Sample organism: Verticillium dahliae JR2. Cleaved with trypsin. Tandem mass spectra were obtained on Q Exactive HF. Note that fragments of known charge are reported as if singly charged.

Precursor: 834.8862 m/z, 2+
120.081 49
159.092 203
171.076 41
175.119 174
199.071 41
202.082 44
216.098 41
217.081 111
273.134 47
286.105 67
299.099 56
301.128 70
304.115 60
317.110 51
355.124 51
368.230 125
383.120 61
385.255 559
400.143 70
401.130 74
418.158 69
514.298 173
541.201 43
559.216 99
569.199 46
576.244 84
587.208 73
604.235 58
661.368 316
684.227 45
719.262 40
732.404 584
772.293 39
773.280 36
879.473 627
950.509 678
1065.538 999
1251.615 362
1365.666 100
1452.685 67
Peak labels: y1 +R 175.119 | y3 +PI 385.255 | y4 +E 514.298 | y5 +F 661.368 | y6 +A 732.404 | y7 +F 879.473 | y8 +A 950.509 | y9 +D 1065.538 | y10 +W 1251.615 | y11 +N 1365.666 | y12 +S 1452.685 | b2 +TN[Deamidated] 217.081 | b3 +S 304.115 | b4 +N 418.158 | b5 +W 604.235 | b6 +D 719.262 | y3-NH3 368.230 | b2-H2O 199.071 | b3-H2O 286.105 | b4-H2O 400.143 | b4-NH3 401.130 | b5-NH3 587.208 | b7-H2O 772.293 | b7-NH3 773.280 | a5 576.244 | int(SN) 202.082 | int(NW-CO) 273.134 | int(N[Deamidated]SN-H2O) 299.099 | int(NW) 301.128 | int(N[Deamidated]SN) 317.110 | immonium F 120.081 | immonium W 159.092
Match: TN[Deamidated]SNWDAFAFEPIR
How sure: 98%
Modified residues: deamidation on N2; Formula: C76H105N19O24; Theoretical neutral mass: 1667.7580 Da; Backbone bonds with an ion: 11 of 13; Protein match: Thiamine thiazole synthase (thi4, U6EAH4); Taxon: Verticillium dahliae